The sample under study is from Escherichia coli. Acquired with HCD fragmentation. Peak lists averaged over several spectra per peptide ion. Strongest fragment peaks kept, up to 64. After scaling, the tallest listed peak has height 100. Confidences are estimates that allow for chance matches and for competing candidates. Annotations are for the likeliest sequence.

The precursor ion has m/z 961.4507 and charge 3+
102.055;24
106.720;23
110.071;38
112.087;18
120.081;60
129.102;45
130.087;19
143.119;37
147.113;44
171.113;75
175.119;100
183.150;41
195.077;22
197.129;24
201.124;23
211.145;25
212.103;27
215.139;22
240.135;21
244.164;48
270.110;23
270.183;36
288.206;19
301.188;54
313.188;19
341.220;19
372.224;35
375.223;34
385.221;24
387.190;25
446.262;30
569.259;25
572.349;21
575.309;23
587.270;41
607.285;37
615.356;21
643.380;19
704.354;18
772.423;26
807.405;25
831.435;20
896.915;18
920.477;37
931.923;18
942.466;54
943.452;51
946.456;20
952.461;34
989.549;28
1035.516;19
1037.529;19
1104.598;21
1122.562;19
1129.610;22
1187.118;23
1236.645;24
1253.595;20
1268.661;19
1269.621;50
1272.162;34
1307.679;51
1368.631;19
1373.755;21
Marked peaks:
147.113  y1 +K
244.164  y2 +P
301.188  y3 +G
372.224  y4 +A
572.349  y6 +SL
643.380  y7 +A
772.423  y8 +E
1122.562  y11 +ND[Cation:Na]V
1253.595  y12 +M
1368.631  y13 +D
212.103  b2 +NP
129.102  y1-H2O
130.087  y1-NH3
313.188  y7-H2O²⁺
195.077  b2-NH3
270.110  int(PGD)
387.190  int(VEAS)
102.055  immonium E
120.081  immonium F
Leading candidate: NPGDEPIFTSTLELDMNDVEASLAGPK with a sodium ion in place of a proton (+21.982 Da); the site is not settled - 90%
Protein's organism: Escherichia coli